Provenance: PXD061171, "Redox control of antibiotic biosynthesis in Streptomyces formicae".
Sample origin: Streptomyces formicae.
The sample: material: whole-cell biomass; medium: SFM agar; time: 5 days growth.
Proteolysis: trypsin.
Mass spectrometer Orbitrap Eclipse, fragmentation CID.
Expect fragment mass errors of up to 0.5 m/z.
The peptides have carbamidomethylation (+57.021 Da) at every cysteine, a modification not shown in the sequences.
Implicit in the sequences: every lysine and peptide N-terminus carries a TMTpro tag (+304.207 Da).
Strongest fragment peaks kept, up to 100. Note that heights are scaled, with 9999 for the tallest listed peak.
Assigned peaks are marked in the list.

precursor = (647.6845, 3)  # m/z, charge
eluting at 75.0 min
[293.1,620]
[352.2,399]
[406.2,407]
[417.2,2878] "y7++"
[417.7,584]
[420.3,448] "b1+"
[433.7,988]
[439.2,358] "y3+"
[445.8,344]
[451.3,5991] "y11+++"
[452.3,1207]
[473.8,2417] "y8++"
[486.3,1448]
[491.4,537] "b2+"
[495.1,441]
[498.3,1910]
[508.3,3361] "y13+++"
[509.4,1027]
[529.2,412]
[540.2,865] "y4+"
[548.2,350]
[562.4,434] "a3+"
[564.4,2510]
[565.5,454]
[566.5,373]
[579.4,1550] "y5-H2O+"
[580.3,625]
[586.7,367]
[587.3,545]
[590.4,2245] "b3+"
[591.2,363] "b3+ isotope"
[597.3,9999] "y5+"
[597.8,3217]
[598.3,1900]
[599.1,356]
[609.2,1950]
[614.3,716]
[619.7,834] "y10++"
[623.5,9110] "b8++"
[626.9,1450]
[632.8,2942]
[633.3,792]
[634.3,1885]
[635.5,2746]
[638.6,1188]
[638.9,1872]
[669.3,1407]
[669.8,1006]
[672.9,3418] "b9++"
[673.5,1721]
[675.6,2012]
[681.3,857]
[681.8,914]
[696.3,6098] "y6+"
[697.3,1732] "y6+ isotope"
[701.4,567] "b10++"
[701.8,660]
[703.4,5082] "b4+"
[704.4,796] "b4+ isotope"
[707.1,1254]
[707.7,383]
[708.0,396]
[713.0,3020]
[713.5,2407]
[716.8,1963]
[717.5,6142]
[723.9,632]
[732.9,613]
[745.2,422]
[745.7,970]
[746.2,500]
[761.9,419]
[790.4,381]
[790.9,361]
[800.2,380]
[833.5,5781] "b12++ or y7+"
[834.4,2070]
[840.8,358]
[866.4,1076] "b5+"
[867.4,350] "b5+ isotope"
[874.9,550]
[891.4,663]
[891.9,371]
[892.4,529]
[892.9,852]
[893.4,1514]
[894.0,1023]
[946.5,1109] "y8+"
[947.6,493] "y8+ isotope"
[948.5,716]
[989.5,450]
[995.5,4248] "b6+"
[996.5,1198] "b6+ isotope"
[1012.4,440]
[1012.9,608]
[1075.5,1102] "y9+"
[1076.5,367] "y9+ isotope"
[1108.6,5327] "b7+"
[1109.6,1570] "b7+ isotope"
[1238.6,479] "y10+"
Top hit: DAVLYELHVGTYTR
Match probability: 0.99
Competing matches: none found
Chemical formula: C82[13C]7H138N20[15N]2O26 | Precursor mass error: -0.6 ppm | Intensity explained: 52% | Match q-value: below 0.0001 | From protein: Malto-oligosyltrehalose trehalohydrolase (KY5_6305c, A0A291QIP3) | Measured neutral mass: 1940.032 Da